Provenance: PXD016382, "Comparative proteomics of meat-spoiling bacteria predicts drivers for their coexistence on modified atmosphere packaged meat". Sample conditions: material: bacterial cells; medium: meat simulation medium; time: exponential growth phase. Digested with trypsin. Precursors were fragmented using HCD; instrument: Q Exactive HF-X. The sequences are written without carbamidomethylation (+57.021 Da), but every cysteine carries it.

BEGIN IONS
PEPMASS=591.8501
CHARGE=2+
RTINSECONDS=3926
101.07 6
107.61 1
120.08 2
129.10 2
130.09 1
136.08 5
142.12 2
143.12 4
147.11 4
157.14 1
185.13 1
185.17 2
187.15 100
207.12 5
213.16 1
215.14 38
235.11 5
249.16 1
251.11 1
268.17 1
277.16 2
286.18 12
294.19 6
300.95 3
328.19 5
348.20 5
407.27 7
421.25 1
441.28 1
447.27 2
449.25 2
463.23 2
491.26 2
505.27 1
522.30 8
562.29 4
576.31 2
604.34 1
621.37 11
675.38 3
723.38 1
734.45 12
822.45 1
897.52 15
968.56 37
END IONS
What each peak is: 120.08 imm. F | 129.10 y1-H2O | 130.09 y1-NH3 | 136.08 imm. Y | 147.11 y1 | 157.14 internal LA-CO | 185.13 internal LA | 185.17 internal LV-CO | 187.15 a2 | 207.12 internal AY-CO | 213.16 internal LV | 215.14 b2 | 235.11 internal AY | 268.17 b3-H2O | 277.16 y2-NH3 | 286.18 b3 | 294.19 y2 | 328.19 internal LVD | 348.20 internal LAY | 407.27 y3 | 421.25 a4 | 441.28 internal LVDL | 447.27 internal AYLV | 449.25 b4 | 491.26 internal YLVD | 505.27 y4-NH3 | 522.30 y4 | 604.34 y5-NH3 | 621.37 y5 | 734.45 y6 | 897.52 y7 | 968.56 y8
Suggested sequence: TLAYLVDLFK (prob. 0.99)
Modifications: none
Calculated mass: 1181.6696 Da
Explained intensity: 91%
Bond coverage: 8 of 9
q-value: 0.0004